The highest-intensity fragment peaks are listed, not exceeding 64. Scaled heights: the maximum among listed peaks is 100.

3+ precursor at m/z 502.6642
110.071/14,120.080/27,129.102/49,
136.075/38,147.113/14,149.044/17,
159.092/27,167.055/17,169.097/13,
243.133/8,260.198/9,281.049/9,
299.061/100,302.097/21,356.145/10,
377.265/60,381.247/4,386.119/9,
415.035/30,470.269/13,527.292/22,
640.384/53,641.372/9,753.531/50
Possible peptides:
1. VRVN(+0.98)GILPGLLILK 0.85
Mods: deamidation on N4
Chemical formula: C71H128N18O17
Intensity explained: 48%
Backbone bonds with an ion: 6 of 13
Observed mass: 1504.971 Da
Ion assignments:
110.071/14 [?],120.080/27 [b2-NH3^2],129.102/49 [y1-H2O],
136.075/38 [?],147.113/14 [y1],149.044/17 [?],
159.092/27 [?],167.055/17 [?],169.097/13 [?],
243.133/8 [?],260.198/9 [y2],281.049/9 [?],
299.061/100 [?],302.097/21 [?],356.145/10 [?],
377.265/60 [y7^2],381.247/4 [internal GILP],386.119/9 [?],
415.035/30 [?],470.269/13 [b4],527.292/22 [b5],
640.384/53 [b6],641.372/9 [?],753.531/50 [y7]

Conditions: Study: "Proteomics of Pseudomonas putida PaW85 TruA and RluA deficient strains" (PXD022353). The sample material stems from Pseudomonas putida KT2440. The sample: strain: PaW85 (KT2440 isogenic); material: whole cells; genotype: rluA deletion; medium: M9 glucose + casamino acids; time: mid-log phase. Digestion: trypsin. Measurements were performed with LTQ Orbitrap XL as the instrument.